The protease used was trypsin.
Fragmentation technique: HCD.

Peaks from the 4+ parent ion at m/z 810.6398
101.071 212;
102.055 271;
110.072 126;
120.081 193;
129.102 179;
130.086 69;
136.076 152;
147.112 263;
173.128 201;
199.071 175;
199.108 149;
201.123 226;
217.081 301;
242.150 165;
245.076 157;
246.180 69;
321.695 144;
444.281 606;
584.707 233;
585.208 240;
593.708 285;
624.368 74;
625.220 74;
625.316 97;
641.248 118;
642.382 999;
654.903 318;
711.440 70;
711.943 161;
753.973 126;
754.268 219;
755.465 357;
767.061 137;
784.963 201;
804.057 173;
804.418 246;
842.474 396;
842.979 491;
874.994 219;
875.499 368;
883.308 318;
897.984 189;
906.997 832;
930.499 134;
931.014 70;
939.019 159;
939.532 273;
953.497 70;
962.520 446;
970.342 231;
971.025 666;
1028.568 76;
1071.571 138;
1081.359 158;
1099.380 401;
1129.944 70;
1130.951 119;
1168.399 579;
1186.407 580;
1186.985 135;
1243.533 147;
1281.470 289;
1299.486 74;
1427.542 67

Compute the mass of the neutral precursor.
With 1.00728 as the proton mass, (m/z − 1.00728) × 4 = 3238.530 Da.

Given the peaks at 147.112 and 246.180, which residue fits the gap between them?
For a gap of 99.068, the match is valine (V), with residue mass 99.068.

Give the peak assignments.
147.112: y1; 246.180: y2; 444.281: y4; 642.382: y6; 321.695: y6²⁺; 755.465: y7; 654.903: y12²⁺; 711.440: y13²⁺; 784.963: y14²⁺; 842.474: y15²⁺; 906.997: y16²⁺; 971.025: y17²⁺; 245.076: b2; 625.220: b5; 754.268: b6; 883.308: b7; 970.342: b8; 1099.380: b9; 1186.407: b10; 593.708: b10²⁺; 1299.486: b11; 1427.542: b12; 1129.944: b19²⁺; 129.102: y1-H2O; 130.086: y1-NH3; 624.368: y6-H2O; 874.994: y16-CH4SO²⁺; 897.984: y16-H2O²⁺; 962.520: y17-NH3²⁺; 1081.359: b9-H2O; 1168.399: b10-H2O; 584.707: b10-H2O²⁺; 641.248: b11-H2O²⁺; 217.081: a2; 173.128: internal-SL-CO; 199.108: internal-PT; 201.123: internal-SL; 242.150: internal-LQ; 101.071: imm. Q; 102.055: imm. E; 110.072: imm. H; 585.208: b10-H2O²⁺+i; 842.979: y15²⁺+i; 875.499: y16-CH4SO²⁺+i

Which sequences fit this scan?
DEENHEESESLQEDM(ox)LGNRLLLPTPTVK (confident)

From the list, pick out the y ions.
y1, y2, y4, y6, y7, y12, y13, y14, y15, y16 and y17.